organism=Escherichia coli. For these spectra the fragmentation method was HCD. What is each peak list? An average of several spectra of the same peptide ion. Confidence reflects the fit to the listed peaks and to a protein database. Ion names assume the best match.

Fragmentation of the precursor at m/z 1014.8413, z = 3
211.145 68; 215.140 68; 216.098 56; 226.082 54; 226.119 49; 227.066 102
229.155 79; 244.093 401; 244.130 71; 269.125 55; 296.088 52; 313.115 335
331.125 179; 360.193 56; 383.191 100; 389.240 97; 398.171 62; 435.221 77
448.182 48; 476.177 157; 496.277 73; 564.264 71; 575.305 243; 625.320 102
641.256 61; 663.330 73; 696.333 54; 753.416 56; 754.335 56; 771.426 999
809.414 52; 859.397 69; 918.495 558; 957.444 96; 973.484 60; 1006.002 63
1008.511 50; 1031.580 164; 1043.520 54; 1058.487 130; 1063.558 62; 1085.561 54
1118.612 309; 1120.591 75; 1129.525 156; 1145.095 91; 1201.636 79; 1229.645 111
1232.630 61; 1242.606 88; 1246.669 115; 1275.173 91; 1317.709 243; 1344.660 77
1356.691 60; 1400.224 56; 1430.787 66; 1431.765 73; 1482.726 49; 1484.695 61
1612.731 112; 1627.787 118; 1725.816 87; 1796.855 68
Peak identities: 389.240 y(3), 575.305 y(5), 771.426 y(7), 918.495 y(8), 1031.580 y(9), 1118.612 y(10), 1246.669 y(11), 1317.709 y(12), 1430.787 y(13), 1063.558 y(19)²⁺, 1145.095 y(20)²⁺, 1201.636 y(21)²⁺, 1275.173 y(22)²⁺, 1356.691 y(23)²⁺, 1400.224 y(24)²⁺, 244.093 b(2), 331.125 b(3), 641.256 b(5), 754.335 b(6), 1612.731 b(13), 1725.816 b(14), 1796.855 b(15), 753.416 y(7)-H2O, 1229.645 y(11)-NH3, 226.082 b(2)-H2O, 227.066 b(2)-NH3, 313.115 b(3)-H2O, 476.177 b(4)-H2O, 216.098 a(2), 215.140 int(TL), 383.191 int(PVGE), 398.171 int(SYF), 496.277 int(PVGEL), 625.320 int(PVGELE)
Assignment: DQSYFLYTLSHEQIAQSLFPVGELEK
ID confidence: 0.99
Elemental formula: C140H208N32O44 | Monoisotopic mass: 3041.5022 Da | Bonds covered: 15 of 25 | Order taken from the database: D1-Q2, T8-Q13, P20-V21, G22-E23, L24-K26